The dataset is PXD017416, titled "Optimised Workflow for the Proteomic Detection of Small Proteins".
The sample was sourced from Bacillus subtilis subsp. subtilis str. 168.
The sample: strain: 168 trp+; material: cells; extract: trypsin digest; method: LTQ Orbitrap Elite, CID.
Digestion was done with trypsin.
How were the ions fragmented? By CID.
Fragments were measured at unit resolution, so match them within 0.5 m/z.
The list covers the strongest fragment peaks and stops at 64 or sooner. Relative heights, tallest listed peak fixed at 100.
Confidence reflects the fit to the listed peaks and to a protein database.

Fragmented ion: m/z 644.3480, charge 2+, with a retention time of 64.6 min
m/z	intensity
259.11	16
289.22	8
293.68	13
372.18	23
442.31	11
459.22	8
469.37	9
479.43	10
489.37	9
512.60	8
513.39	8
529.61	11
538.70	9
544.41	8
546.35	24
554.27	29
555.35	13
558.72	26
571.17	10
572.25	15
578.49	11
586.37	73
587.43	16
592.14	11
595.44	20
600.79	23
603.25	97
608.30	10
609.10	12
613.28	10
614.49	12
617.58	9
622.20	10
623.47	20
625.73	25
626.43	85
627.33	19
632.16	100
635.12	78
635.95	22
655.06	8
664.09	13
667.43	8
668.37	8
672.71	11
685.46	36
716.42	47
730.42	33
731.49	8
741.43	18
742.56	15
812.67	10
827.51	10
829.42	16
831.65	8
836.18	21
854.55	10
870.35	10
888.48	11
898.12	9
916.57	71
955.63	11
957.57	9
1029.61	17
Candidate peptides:
#1 [Carbamidomethyl]-SNISLIGPTGSGK (45%)
#2 anything else (55%)
Interpreted peaks: 546.35 is y_6, 603.25 is y_7 +G, 716.42 is y_8 +I, 829.42 is y_9 +L, 916.57 is y_10 +S, 1029.61 is y_11 +I, 259.11 is b_2 +[Carbamidomethyl]-SN, 372.18 is b_3 +I, 459.22 is b_4 +S, 572.25 is b_5 +L, 685.46 is b_6 +I, 442.31 is b_4-NH3, 554.27 is b_5-H2O, 667.43 is b_6-H2O, 544.41 is a_5, 635.12 is precursor-H2O^2